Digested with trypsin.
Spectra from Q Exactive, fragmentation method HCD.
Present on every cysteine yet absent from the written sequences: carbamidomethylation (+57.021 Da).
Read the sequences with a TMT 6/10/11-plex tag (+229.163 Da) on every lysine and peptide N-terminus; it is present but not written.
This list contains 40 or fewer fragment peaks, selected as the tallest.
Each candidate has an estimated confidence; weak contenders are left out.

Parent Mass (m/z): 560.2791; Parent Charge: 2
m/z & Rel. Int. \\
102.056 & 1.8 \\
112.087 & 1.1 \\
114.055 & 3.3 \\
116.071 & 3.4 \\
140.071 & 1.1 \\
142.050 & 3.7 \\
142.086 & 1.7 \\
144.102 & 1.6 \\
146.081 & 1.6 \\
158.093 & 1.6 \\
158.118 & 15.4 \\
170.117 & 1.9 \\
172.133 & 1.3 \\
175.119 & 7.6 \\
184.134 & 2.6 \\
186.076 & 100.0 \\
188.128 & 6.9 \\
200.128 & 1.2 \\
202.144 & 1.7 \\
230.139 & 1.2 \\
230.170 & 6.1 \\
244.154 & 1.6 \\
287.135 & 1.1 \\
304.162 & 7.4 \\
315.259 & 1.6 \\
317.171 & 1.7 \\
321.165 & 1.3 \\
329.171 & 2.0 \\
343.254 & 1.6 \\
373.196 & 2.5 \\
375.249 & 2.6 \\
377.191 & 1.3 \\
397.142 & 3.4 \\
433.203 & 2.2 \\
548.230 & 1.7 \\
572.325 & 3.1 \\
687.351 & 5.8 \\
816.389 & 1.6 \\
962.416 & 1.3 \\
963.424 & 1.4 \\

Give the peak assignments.
  102.056 Imm-E
  112.087 Imm-R-NH3
  158.093 y1-NH3
  175.119 y1
  230.170 cleaved tag
  287.135 y2-NH3
  304.162 y2
  315.259 a1
  343.254 b1
  433.203 y3
  548.230 y4
  572.325 b4
  687.351 b5
  816.389 b6

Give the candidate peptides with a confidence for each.
LGGDDEER
Confidence: confident

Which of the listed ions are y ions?
y1, y2, y3 and y4.

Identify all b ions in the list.
b1, b4, b5 and b6.

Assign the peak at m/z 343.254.
The ion observed at m/z 343.254 is b1. It represents the first residue (L), charge 1+.